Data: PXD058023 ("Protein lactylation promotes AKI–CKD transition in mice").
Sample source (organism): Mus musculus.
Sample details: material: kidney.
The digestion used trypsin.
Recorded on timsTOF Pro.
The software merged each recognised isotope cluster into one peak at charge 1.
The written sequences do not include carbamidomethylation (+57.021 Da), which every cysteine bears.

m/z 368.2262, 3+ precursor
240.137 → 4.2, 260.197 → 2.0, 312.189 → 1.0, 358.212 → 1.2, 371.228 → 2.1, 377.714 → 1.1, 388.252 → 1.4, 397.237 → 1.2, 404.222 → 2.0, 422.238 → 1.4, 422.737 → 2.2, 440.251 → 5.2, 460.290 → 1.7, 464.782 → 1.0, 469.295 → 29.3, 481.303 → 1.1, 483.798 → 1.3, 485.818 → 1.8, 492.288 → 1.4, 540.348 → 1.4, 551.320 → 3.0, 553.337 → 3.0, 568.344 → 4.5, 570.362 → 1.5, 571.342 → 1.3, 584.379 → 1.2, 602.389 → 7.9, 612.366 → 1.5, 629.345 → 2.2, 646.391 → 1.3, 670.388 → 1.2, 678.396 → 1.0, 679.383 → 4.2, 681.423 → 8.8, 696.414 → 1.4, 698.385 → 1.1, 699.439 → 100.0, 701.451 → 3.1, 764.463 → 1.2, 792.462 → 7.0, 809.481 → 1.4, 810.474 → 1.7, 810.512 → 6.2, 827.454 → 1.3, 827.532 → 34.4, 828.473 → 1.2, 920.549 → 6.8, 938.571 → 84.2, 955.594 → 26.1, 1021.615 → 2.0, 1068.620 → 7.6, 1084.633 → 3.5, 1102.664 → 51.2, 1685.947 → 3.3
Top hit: FQKPK[hydroxyisobutyryl]QLK
Certainty: fairly high
Intensity explained: 74%
Cleavages seen: 6 of 7
Measured neutral mass: 1101.657 Da
Order taken from the database: L7-K8
Peak annotations: y2 at 260.197 | internal PK[hydroxyisobutyryl] at 312.189 | b5++ at 358.212 | y3-NH3 at 371.228 | y3 at 388.252 | b3 at 404.222 | b6++ at 422.238 | internal PK[hydroxyisobutyryl]Q at 440.251 | internal PK[hydroxyisobutyryl]QL at 553.337 | internal QKPK[hydroxyisobutyryl] at 568.344 | y4-H2O at 584.379 | y4 at 602.389 | b5-NH3 at 698.385 | y5 at 699.439 | y6-NH3 at 810.512 | y6 at 827.532 | y7-NH3 at 938.571 | y7 at 955.594 | prec at 1102.664